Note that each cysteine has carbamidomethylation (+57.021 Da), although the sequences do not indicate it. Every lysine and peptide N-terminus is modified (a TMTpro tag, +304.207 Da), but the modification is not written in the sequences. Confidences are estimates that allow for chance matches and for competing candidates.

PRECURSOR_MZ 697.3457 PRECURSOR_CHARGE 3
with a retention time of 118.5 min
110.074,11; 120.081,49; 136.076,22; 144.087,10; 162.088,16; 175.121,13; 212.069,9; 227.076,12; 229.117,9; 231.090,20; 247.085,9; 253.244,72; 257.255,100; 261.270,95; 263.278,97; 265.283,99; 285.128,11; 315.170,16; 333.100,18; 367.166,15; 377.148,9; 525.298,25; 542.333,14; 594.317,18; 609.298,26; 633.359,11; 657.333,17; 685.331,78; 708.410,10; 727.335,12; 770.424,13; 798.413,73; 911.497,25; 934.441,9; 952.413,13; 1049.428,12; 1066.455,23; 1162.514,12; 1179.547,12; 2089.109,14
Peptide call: GYCLIINNNDFSEAR
Match confidence: 0.99
Competing matches: none close
Modifications: only the fixed ones
Theoretical neutral mass: 2089.0223 Da
Mass error: -3.4 ppm
Backbone bonds with an ion: 8 of 14
Protein's organism: Cricetulus griseus
Neutral mass: 2089.015 Da
Stretches of unproven order: G1-Y2, N8-D10, F11-A14
Fragment matches:
110.074,11 = ?; 120.081,49 = Imm-F; 136.076,22 = Imm-Y; 144.087,10 = ?; 162.088,16 = ?; 175.121,13 = y1; 212.069,9 = ?; 227.076,12 = ?; 229.117,9 = ?; 231.090,20 = ?; 247.085,9 = ?; 253.244,72 = ?; 257.255,100 = ?; 261.270,95 = ?; 263.278,97 = ?; 265.283,99 = ?; 285.128,11 = ?; 315.170,16 = ?; 333.100,18 = ?; 367.166,15 = ?; 377.148,9 = int. NDF; 525.298,25 = b2; 542.333,14 = ?; 594.317,18 = ?; 609.298,26 = y5; 633.359,11 = ?; 657.333,17 = a3; 685.331,78 = b3; 708.410,10 = ?; 727.335,12 = ?; 770.424,13 = a4; 798.413,73 = b4; 911.497,25 = b5; 934.441,9 = ?; 952.413,13 = y8; 1049.428,12 = y9-17; 1066.455,23 = y9; 1162.514,12 = y10-17; 1179.547,12 = y10; 2089.109,14 = ?

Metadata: Biological source: Cricetulus griseus. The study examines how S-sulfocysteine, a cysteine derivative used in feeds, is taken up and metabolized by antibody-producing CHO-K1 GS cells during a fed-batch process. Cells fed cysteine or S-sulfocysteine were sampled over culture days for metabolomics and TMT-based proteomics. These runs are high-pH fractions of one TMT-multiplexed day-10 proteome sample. Experimental condition: run type: fraction series; strain: CHO-K1 GS; material: cells; extract: tryptic peptides, high pH reversed-phase fraction; fraction: fraction 2. The peptides come from proteins digested with trypsin. Instrument = timsTOF Pro.